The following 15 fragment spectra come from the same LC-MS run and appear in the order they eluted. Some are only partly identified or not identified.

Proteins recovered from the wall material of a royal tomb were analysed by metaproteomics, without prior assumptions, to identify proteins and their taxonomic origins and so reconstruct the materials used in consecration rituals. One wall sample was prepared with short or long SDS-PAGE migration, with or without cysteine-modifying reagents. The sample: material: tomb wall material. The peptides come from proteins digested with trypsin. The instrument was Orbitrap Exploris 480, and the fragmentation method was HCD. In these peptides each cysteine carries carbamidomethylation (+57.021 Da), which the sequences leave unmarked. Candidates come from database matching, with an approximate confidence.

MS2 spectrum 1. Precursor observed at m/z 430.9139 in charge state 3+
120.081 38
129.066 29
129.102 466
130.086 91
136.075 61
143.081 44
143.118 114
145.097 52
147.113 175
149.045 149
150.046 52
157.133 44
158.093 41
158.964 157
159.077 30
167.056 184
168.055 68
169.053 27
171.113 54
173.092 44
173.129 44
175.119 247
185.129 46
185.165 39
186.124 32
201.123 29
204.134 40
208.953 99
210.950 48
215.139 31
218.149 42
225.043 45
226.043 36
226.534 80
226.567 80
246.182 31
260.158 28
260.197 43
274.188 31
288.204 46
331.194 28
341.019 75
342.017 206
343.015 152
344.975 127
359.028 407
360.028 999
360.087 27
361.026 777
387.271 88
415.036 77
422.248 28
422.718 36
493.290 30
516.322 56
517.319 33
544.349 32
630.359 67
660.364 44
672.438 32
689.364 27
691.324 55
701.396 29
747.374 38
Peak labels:
175.119 y1
274.188 y2
630.359 y5
701.396 y6
422.248 b4
493.290 b5
331.194 b7 2+
158.093 y1-NH3
129.102 a2
Peptide: GVHKAPANE[Methyl]VVR
Reliability: 0.40
Could also be: nothing close

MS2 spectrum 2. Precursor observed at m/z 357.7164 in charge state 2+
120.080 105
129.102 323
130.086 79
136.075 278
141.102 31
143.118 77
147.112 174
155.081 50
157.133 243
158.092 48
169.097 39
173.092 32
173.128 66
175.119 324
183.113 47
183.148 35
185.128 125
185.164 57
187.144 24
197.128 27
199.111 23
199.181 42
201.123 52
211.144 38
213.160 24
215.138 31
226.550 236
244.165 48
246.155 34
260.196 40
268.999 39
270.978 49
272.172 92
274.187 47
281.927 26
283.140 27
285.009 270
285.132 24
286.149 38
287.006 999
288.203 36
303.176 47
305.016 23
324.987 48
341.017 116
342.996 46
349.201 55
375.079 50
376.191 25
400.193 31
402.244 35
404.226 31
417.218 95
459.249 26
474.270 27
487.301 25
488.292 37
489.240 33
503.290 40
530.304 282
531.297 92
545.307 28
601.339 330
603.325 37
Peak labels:
175.119 y1
246.155 y2
417.218 y4
530.304 y5
601.339 y6
185.128 b2
158.092 y1-NH3
400.193 y4-NH3
157.133 a2
349.201 parent-NH3 2+
Peptide: LALGNAR
Reliability: 0.65
Could also be: LANLGAR [0.05]
The evidence is split between these peptides.

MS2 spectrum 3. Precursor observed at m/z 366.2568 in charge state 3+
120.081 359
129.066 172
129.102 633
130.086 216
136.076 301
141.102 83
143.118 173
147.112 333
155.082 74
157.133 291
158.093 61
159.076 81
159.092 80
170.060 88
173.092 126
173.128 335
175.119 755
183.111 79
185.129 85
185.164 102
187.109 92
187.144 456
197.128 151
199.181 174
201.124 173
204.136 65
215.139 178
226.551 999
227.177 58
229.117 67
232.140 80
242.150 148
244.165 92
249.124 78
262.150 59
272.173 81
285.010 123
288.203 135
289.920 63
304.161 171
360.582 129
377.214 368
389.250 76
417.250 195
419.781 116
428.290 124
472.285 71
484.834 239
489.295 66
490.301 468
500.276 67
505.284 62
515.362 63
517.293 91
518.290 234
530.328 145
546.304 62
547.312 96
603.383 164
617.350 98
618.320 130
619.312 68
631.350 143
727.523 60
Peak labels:
175.119 y1
515.362 y4
727.523 y6
428.290 y7 2+
484.834 y8 2+
158.093 y1-NH3
419.781 y7-NH3 2+
360.582 parent-NH3 3+
Peptide: KIQVIK[Methyl]VVR
Reliability: 0.25
Could also be: nothing close

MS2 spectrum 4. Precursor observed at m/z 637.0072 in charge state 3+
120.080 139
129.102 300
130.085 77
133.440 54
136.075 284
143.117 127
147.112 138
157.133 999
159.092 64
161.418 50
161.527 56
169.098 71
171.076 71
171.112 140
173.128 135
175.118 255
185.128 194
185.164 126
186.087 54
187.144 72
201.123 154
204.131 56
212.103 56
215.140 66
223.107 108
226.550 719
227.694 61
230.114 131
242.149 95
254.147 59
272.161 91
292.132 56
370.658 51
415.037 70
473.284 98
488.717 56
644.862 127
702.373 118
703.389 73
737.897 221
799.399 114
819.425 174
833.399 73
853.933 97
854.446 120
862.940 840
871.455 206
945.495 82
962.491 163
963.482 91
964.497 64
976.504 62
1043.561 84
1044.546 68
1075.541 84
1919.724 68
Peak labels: -
Peptide: unidentified

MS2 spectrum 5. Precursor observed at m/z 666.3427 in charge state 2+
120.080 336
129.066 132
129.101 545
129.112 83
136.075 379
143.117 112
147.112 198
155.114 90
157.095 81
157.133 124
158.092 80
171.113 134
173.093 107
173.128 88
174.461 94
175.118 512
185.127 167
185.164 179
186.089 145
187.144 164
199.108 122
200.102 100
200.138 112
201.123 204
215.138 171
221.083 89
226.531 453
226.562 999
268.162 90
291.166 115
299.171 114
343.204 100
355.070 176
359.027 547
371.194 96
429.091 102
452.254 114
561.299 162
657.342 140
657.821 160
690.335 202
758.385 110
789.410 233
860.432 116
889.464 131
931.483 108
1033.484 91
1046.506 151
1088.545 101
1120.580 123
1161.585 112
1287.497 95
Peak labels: -
Peptide: none found

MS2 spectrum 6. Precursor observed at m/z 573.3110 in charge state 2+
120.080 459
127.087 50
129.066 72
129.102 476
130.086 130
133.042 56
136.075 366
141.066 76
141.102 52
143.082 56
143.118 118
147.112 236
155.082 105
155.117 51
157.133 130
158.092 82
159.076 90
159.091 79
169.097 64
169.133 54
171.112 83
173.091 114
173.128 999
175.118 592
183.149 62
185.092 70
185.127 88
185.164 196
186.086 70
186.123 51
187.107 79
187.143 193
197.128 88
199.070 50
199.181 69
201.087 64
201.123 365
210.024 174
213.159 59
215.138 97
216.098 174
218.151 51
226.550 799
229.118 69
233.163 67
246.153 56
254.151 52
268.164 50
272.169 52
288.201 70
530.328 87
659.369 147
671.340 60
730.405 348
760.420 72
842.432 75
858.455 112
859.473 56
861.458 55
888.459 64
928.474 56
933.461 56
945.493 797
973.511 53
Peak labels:
175.118 y1
288.201 y2
530.328 y4
659.369 y5
229.118 b2
158.092 y1-NH3
201.123 a2
Peptide: LDGISEEILR with an M+1 precursor
Reliability: 0.75
Could also be: nothing close

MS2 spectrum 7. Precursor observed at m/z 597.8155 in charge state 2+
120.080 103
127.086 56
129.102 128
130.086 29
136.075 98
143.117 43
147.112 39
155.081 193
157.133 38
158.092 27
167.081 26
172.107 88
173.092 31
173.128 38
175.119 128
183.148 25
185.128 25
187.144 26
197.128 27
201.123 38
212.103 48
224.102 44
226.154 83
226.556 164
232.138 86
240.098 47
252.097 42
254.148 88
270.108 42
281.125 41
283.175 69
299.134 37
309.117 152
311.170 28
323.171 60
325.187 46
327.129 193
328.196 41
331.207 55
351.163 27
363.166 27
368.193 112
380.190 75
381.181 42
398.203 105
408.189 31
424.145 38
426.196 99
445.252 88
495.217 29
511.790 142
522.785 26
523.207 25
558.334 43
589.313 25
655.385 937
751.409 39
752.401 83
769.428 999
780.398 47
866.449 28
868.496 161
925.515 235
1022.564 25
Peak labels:
175.119 y1
232.138 y2
331.207 y3
445.252 y4
558.334 y5
655.385 y6
328.196 y6 2+
769.428 y7
868.496 y8
925.515 y9
1022.564 y10
511.790 y10 2+
270.108 b3
327.129 b4
426.196 b5
158.092 y1-NH3
752.401 y7-NH3
252.097 b3-H2O
309.117 b4-H2O
408.189 b5-H2O
523.207 b6-NH3
299.134 a4
398.203 a5
127.086 internal-GP-CO
155.081 internal-GP
212.103 internal-NP
254.148 internal-PGV
311.170 internal-VNP
325.187 internal-NPL
368.193 internal-PGVN
Peptide: DGPGVNPLNVGR
Reliability: 0.99
Could also be: nothing close
Explained intensity: 72%

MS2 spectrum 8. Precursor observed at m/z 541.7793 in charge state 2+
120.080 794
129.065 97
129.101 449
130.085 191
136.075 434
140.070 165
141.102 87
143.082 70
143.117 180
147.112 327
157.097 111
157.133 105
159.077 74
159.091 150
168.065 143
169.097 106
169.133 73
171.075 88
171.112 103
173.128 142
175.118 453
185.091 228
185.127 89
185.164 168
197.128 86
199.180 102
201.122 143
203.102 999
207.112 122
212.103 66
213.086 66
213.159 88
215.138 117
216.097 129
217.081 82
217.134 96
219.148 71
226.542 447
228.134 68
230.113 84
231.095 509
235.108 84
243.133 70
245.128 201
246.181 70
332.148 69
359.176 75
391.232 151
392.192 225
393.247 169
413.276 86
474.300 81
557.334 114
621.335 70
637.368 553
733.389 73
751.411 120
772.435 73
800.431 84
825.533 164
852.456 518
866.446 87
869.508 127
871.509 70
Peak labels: -
Peptide: unknown

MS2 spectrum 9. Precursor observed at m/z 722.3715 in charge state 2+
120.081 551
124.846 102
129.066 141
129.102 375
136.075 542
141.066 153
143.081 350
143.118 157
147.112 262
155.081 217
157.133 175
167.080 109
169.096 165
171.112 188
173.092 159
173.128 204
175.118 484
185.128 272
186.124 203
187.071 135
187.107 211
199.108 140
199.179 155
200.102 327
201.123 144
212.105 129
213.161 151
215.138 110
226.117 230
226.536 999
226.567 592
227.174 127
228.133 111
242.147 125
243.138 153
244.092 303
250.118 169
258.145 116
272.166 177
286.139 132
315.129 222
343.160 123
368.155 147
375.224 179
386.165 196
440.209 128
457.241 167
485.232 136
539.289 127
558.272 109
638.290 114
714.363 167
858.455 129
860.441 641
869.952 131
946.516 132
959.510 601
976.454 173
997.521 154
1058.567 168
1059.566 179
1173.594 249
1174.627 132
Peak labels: -
Peptide: none found

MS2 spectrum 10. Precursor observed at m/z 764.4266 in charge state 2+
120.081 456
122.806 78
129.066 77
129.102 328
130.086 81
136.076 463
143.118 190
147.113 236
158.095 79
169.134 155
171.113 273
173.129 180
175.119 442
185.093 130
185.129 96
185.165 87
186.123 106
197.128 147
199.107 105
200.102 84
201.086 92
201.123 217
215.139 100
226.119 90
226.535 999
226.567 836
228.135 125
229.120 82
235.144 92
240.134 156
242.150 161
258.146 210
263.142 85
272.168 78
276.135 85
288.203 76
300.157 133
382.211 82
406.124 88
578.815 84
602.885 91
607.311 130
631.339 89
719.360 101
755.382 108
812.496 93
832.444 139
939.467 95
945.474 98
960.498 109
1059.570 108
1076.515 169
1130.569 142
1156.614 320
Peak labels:
147.113 y1
719.360 y7
832.444 y8
960.498 y9
1059.570 y10
1156.614 y11
578.815 y11 2+
171.113 b2
258.146 b3
129.102 y1-H2O
130.086 y1-NH3
240.134 b3-H2O
143.118 a2
228.135 internal-IGG
Peptide: LGSLPVQIGGSEELK with an M+1 precursor
Reliability: 0.99
Could also be: nothing close
Explained intensity: 26%

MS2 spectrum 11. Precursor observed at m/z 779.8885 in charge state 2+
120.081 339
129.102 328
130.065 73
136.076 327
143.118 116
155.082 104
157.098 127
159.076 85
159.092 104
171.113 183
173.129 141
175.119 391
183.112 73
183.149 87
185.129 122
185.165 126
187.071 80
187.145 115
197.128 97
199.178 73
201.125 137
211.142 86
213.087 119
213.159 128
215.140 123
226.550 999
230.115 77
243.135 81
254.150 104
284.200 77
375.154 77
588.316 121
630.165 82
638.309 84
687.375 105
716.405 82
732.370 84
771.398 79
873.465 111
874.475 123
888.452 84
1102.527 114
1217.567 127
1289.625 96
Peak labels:
175.119 y1
588.316 y5
687.375 y6
873.465 y7
1102.527 y9
1217.567 y10
171.113 b2
143.118 a2
159.092 imm. W
874.475 y7 M+1
Peptide: IGVADNDWVEAVNR with an M+1 precursor
Reliability: 0.99
Could also be: nothing close
Explained intensity: 23%

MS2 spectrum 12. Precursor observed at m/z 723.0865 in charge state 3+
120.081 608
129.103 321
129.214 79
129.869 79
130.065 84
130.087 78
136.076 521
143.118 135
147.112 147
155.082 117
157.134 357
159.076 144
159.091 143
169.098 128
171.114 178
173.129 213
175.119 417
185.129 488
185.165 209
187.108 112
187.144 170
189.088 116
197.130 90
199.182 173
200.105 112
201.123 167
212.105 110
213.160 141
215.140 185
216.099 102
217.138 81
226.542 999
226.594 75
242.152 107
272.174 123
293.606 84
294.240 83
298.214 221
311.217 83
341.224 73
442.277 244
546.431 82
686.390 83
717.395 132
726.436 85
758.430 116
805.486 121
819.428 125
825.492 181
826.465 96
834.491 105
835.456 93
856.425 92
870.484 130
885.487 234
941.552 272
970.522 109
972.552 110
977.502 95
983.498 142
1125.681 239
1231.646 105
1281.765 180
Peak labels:
175.119 y1
442.277 y4
941.552 y9
1125.681 y11
1281.765 y13
726.436 y15 2+
805.486 y17 2+
185.129 b2
298.214 b3
885.487 b9
157.134 a2
216.099 internal-GTG
Peptide: ALLVCGTGLGVAISANKVPGIR with an M+1 precursor
Reliability: 0.90
Could also be: nothing close
Explained intensity: 27%

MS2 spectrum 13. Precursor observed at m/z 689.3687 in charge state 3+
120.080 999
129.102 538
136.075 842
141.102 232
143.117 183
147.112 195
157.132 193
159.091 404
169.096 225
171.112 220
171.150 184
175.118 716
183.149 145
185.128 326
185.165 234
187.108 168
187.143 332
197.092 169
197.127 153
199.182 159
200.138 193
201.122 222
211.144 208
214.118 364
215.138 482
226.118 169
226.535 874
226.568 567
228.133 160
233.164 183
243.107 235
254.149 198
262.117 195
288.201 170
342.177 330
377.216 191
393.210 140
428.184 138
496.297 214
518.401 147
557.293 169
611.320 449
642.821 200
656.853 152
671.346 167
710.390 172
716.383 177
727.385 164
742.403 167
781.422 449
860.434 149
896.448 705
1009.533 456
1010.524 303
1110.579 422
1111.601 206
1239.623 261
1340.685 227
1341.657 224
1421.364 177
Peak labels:
175.118 y1
496.297 y4
611.320 y5
710.390 y6
781.422 y7
896.448 y8
1009.533 y9
1110.579 y10
1239.623 y11
1340.685 y12
727.385 y13 2+
214.118 b2
342.177 b3
197.092 b2-NH3
Peptide: VNQIGTLTETLDAVN[Deamidated]LAHR
Reliability: 0.99
Could also be: nothing close
Explained intensity: 29%

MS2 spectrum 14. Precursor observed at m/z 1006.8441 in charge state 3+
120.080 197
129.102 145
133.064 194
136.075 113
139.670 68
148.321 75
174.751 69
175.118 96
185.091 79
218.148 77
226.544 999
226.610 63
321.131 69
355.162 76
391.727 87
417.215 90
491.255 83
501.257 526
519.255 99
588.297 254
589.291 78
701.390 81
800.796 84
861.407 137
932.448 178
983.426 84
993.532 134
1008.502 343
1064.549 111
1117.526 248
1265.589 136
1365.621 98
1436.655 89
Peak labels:
218.148 y2
501.257 y5
588.297 y6
701.390 y7
861.407 y8
932.448 y9
1117.526 y11
1365.621 y13
519.255 b6
129.102 y1-H2O
355.162 internal-PGEA
120.080 imm. F
Peptide: GSFAGVPIAGILGDQQAATFGQACLSPGEAK
Reliability: 0.90
Could also be: nothing close
Explained intensity: 40%

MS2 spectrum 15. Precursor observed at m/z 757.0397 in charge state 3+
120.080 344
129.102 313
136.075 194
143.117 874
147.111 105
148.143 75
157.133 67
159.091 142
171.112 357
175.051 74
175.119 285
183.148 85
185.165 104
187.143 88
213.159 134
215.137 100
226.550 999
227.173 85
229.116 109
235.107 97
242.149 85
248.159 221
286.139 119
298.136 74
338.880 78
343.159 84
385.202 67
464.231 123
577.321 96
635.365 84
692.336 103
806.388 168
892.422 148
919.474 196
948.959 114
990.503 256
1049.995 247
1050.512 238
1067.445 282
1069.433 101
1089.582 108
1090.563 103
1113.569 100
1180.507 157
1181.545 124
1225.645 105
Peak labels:
147.111 y1
248.159 y2
464.231 y4
577.321 y5
692.336 y6
806.388 y7
919.474 y8
990.503 y9
1089.582 y10
892.422 y16 2+
948.959 y17 2+
1049.995 y19 2+
171.112 b2
286.139 b3
1067.445 b10
1180.507 b11
129.102 y1-H2O
143.117 a2
185.165 internal-IV-CO
187.143 internal-LT-CO
213.159 internal-IV
215.137 internal-LT
229.116 internal-VE
343.159 internal-IND
Peptide: AVDSLDTDVEIVAINDLTDTK with a sodium ion in place of a proton (+21.982 Da) (unlocalised)
Reliability: 0.90
Could also be: nothing close